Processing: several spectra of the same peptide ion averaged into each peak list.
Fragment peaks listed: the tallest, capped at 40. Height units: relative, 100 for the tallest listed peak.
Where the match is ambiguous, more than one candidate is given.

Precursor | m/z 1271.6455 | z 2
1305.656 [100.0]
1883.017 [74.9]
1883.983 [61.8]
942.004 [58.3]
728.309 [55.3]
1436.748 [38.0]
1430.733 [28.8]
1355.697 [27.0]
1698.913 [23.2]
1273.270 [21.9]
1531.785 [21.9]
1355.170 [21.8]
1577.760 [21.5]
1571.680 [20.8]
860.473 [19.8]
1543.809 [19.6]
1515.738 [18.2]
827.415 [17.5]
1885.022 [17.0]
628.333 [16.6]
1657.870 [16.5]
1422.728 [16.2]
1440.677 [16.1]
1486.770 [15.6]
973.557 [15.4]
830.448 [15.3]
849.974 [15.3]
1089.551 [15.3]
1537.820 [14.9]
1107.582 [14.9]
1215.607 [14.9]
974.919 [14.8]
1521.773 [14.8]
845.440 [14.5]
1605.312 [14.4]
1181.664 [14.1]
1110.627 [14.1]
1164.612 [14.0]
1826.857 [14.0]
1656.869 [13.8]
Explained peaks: {"830.448": "y8", "1215.607": "y11", "1430.733": "y13", "1543.809": "y14", "1656.869": "y15", "1657.870": "y15 isotope"}
Leading candidate: GYFNSGFLLINTAQWAAQQVSAR
Est. probability: 60%
Alternatives: other, probability 40%

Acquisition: This one is from Escherichia coli. Precursor fragmentation: HCD.